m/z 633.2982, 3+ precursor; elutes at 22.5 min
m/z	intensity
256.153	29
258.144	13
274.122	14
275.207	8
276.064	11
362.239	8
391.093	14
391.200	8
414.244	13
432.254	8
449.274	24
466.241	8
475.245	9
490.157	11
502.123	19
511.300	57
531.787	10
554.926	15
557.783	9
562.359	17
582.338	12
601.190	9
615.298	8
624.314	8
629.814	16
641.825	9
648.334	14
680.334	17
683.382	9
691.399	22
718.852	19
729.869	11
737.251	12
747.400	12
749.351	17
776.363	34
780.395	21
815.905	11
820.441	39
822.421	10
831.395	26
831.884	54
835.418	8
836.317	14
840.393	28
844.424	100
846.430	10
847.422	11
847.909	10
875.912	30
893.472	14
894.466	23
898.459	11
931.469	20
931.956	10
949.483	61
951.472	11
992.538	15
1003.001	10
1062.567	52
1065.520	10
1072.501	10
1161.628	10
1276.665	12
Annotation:
y2: 275.207
y3: 362.239
y4: 449.274
y5: 562.359
y6: 691.399
y7: 820.441
y8: 949.483
y8++: 475.245
y9: 1062.567
y9++: 531.787
y10: 1161.628
y11: 1276.665
y12++: 718.852
y13++: 776.363
y14++: 840.393
y15++: 875.912
b6: 737.251
b7: 836.317
y8-H2O: 931.469
y8-H2O++: 466.241
y14-H2O++: 831.395
y14-NH3++: 831.884
int DC(cam): 276.064
int DC(cam)D: 391.093
int DC(cam)DV: 490.157
Top candidate: FAQDC(cam)DVLEEELSSKK, probability 99%
Modifications: carbamidomethylation on C5; Calculated monoisotopic mass: 1896.8775 Da; Precursor mass error: -2.5 ppm; Share of listed intensity explained: 47%; Bonds covered: 14 of 15; Precursor neutral mass: 1896.873 Da

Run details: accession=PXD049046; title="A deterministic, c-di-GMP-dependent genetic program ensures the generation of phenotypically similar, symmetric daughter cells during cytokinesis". Taxon: Myxococcus xanthus. Experimental condition: material: cells; treatment: biotin 100 µM and cephalexin 35 µg/ml; time: 4 h; medium: 1% CTT liquid medium; extract: streptavidin enrichment of biotinylated proteins, on-bead tryptic digest. Proteolysis: trypsin. MS/MS on Orbitrap Exploris 480, fragmentation by HCD.